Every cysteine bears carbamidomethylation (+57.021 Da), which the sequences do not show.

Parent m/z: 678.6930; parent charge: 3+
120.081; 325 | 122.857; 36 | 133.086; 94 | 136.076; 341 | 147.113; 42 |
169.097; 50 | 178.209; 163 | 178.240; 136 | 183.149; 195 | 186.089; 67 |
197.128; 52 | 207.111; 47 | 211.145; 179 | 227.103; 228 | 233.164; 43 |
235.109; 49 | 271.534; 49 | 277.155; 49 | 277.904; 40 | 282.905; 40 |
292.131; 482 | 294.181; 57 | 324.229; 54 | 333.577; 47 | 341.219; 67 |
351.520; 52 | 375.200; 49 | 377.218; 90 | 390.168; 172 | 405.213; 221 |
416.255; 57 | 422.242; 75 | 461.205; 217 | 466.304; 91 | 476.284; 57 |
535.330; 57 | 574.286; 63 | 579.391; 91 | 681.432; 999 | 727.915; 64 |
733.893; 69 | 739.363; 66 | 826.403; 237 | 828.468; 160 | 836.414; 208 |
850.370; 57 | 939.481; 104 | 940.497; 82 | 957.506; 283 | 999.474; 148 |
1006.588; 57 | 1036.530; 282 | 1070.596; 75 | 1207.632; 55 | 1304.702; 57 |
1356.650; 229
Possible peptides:
1. SGFIVPEYAIEM[Oxidation]PPVQIK | 90%
Chemical formula: C95H148N20O27S
Calculated monoisotopic mass: 2033.0544 Da
Share of listed intensity explained: 55%
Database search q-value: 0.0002
Protein match: Large ribosomal subunit protein bL9m (LOC113504868, A0A7E5WQY6)
Residues: 168-185
Peak labels: [(147.113, "y1"), (681.432, "y6"), (341.219, "y6^2+"), (828.468, "y7"), (957.506, "y8"), (1070.596, "y9"), (1304.702, "y11"), (292.131, "b3"), (405.213, "b4"), (940.497, "y8-NH3"), (377.218, "a4"), (197.128, "int(VP)"), (227.103, "int(PE)"), (235.109, "int(YA)"), (294.181, "int(PPV)"), (390.168, "int(PEY)"), (422.242, "int(PPVQ)"), (461.205, "int(PEYA)"), (574.286, "int(PEYAI)"), (120.081, "F immonium"), (136.076, "Y immonium")]

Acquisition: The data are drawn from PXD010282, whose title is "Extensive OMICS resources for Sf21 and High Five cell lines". The study covers Spodoptera frugiperda and Trichoplusia ni. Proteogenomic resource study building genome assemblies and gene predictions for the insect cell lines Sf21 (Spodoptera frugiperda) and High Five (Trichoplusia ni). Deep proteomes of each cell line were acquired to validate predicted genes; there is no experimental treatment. Sample conditions: strain: High Five; material: cells; extract: tryptic peptides, high pH reversed-phase prefractionated; method: MaxQuant Andromeda peak list, HCD FTMS. The peptides result from digestion with trypsin. The peak lists were processed by MaxQuant, which moves fragments of known charge to their 1+ m/z.